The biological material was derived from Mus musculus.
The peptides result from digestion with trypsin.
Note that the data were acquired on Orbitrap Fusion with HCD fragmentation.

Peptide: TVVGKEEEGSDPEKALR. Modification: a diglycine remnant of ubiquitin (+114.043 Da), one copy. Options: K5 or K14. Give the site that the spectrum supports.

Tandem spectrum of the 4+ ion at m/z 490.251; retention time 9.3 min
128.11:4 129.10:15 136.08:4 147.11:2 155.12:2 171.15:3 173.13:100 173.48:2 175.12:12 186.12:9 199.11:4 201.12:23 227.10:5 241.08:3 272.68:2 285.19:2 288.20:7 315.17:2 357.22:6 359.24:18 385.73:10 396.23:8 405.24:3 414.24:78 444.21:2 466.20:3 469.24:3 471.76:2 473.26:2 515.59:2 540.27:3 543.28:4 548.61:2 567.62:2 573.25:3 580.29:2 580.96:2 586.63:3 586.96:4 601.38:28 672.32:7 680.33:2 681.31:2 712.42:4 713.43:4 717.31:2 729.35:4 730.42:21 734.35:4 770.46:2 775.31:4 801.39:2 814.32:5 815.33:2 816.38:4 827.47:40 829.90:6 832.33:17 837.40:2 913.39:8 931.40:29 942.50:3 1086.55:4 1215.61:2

Site assignment: K14 (TVVGKEEEGSDPEK[GG]ALR). The fragment evidence, y6²⁺ at 414.24, y4 at 601.38 and y6 at 827.47, agrees with K14 but not with K5.

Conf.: confident, 99%
Peak assignments: 173.13 = a2 | 175.12 = y1 | 186.12 = int. GK | 199.11 = int. PE-CO | 201.12 = b2 | 227.10 = int. PE | 285.19 = int. VGK | 288.20 = y2 | 315.17 = int. GKE | 359.24 = y3 | 405.24 = y6-H2O²⁺ | 414.24 = y6²⁺ | 444.21 = int. GKEE | 469.24 = int. PEK[GG] | 471.76 = y7²⁺ | 540.27 = int. PEK[GG]A | 586.63 = y15³⁺ | 586.96 = y15³⁺ iso1 | 601.38 = y4 | 730.42 = y5 | 801.39 = y13²⁺ | 827.47 = y6 | 829.90 = y14²⁺ | 942.50 = y7 | 1086.55 = y9 | 1215.61 = y10